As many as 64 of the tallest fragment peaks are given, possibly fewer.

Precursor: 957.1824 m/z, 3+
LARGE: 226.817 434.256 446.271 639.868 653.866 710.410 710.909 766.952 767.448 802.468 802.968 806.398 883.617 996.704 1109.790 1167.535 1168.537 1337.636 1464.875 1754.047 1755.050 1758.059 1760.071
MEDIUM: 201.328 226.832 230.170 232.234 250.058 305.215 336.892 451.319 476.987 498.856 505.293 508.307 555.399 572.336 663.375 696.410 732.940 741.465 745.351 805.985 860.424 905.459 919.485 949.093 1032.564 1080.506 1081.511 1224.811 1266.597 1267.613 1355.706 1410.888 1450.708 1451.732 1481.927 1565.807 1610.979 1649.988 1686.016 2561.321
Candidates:
#1 [TMTpro]-YK[TMTpro]DQYILAVSGYNANDSAIR, 99%
Molecular formula: C116[13C]14H203N29[15N]4O39
Explained intensity: 28%
Backbone bonds with an ion: 10 of 19
Fragment ions: 305.215 (intact tag); 446.271 (y4); 508.307 (b3++); 572.336 (b4++); 653.866 (b5++); 710.410 (b6++); 710.909 (b6++ iso1); 766.952 (b7++); 767.448 (b7++ iso1); 802.468 (b8++); 802.968 (b8++ iso1); 860.424 (y8); 1080.506 (y10); 1081.511 (y10 iso1); 1167.535 (y11); 1168.537 (y11 iso1); 1266.597 (y12); 1337.636 (y13); 1450.708 (y14)
Probable second peptide in the scan: [TMTpro]-EAWDIIK[TMTpro]K[TMTpro]/2 at m/z 958.09, with 451.319 (y1); 505.293 (b2); 806.398 (b4); 883.617 (y2); 919.485 (b5); 996.704 (y3); 1032.564 (b6); 1109.790 (y4); 1224.811 (y5); 1410.888 (y6); 1464.875 (b7); 1481.927 (y7)

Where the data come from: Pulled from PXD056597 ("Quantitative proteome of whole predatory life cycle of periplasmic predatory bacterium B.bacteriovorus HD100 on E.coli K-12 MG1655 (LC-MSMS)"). Taxonomy: Bdellovibrio bacteriovorus HD100. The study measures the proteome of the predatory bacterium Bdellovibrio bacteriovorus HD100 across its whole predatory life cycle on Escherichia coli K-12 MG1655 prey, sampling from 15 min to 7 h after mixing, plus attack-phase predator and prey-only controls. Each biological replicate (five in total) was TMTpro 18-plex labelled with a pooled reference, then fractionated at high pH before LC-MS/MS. Experimental condition: strain: HD100 and K-12 MG1655; material: cell pellet; genotype: wild type; medium: Ca/HEPES buffer. Digestion: trypsin. Which instrument? Orbitrap Fusion Lumos.